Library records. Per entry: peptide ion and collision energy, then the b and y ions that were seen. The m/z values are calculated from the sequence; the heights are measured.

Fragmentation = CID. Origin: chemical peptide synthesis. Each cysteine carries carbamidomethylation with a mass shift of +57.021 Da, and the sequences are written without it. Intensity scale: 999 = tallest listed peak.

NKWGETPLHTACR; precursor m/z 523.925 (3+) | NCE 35
175.119	20	y1
215.116	30	b3²⁺
243.145	50	b2
322.650	200	y5²⁺
335.150	30	y2
358.672	30	b6²⁺
379.192	30	y6²⁺
406.187	120	y3
407.198	60	b7²⁺
427.719	280	y7²⁺
429.224	340	b3
463.740	70	b8²⁺
478.243	380	y8²⁺
486.246	589	b4
507.234	430	y4
532.270	60	b9²⁺
542.764	30	y9²⁺
571.275	999	y10²⁺
582.793	50	b10²⁺
615.289	140	b5
618.312	30	b11²⁺
644.293	210	y5
664.314	400	y11²⁺
698.327	50	b12²⁺
716.336	70	b6
728.362	130	y12²⁺
757.377	50	y6
813.389	10	b7
854.430	80	y7
926.473	110	b8
955.478	10	y8

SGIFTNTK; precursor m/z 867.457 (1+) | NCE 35
248.160	40	y2
258.145	50	b3
362.203	450	y3
405.213	100	b4
463.251	759	y4
506.261	180	b5
610.320	999	y5
620.304	150	b6
721.352	390	b7
723.404	200	y6
780.425	60	y7

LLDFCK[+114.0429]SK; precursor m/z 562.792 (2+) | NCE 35
227.175	190	b2
234.145	40	y2
318.660	10	y4²⁺
342.202	190	b3
392.195	50	y5²⁺
446.223	20	b6²⁺
449.708	270	y6²⁺
476.283	130	y3
489.271	60	b4
489.739	40	b7²⁺
506.250	340	y7²⁺
636.313	280	y4
649.301	70	b5
783.382	270	y5
891.439	60	b6
898.409	999	y6
978.471	70	b7
1011.493	60	y7

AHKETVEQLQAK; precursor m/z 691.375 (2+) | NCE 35
209.103	285	b2
218.150	41	y2
337.198	153	b3
346.208	71	y3
458.759	20	y8²⁺
459.293	122	y4
462.233	31	b8²⁺
466.241	245	b4
567.289	102	b5
582.804	41	b10²⁺
587.351	999	y5
618.323	102	b11²⁺
655.857	326	y11²⁺
666.357	224	b6
716.394	306	y6
795.400	122	b7
815.462	245	y7
916.510	560	y8
923.458	102	b8
1036.542	173	b9
1045.552	938	y9
1164.601	143	b10
1173.647	754	y10
1235.638	61	b11

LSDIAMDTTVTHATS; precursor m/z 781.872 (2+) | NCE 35
316.150	200	b3
409.206	20	y8²⁺
415.194	90	y4
429.234	130	b4
466.720	20	y9²⁺
500.271	260	b5
516.241	220	y5
532.240	20	y10²⁺
567.758	20	y11²⁺
615.310	270	y6
624.300	20	y12²⁺
631.312	210	b6
643.308	120	b12²⁺
678.827	280	b13²⁺
681.814	60	y13²⁺
716.357	240	y7
725.330	150	y14²⁺
729.351	999	b14²⁺
746.339	260	b7
817.405	280	y8
847.387	120	b8
932.432	509	y9
948.434	130	b9
1047.503	120	b10
1063.472	659	y10
1134.510	639	y11
1148.550	70	b11
1247.594	50	y12
1285.609	110	b12
1356.646	190	b13
1362.621	50	y13

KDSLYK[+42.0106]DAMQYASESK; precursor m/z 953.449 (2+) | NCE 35
331.161	20	b3
363.187	70	y3
444.245	60	b4
450.219	310	y4
472.213	20	y8²⁺
507.732	10	y9²⁺
521.257	260	y5
547.763	30	b9²⁺
565.245	20	y10²⁺
607.309	150	b5
611.792	10	b10²⁺
650.298	60	y11²⁺
684.320	509	y6
693.324	50	b11²⁺
728.842	30	b12²⁺
731.830	60	y12²⁺
772.359	30	b13²⁺
777.414	420	b6
788.372	30	y13²⁺
812.378	290	y7
831.888	30	y14²⁺
836.880	20	b14²⁺
880.396	50	b15²⁺
889.401	150	y15²⁺
892.441	759	b7
943.419	320	y8
963.478	90	b8
1014.456	999	y9
1094.519	300	b9
1129.483	979	y10
1222.577	330	b10
1299.589	659	y11
1385.641	240	b11
1456.678	340	b12
1462.652	440	y12
1543.710	90	b13
1575.736	70	y13
1662.768	210	y14
1672.752	220	b14
1759.784	50	b15
1777.795	160	y15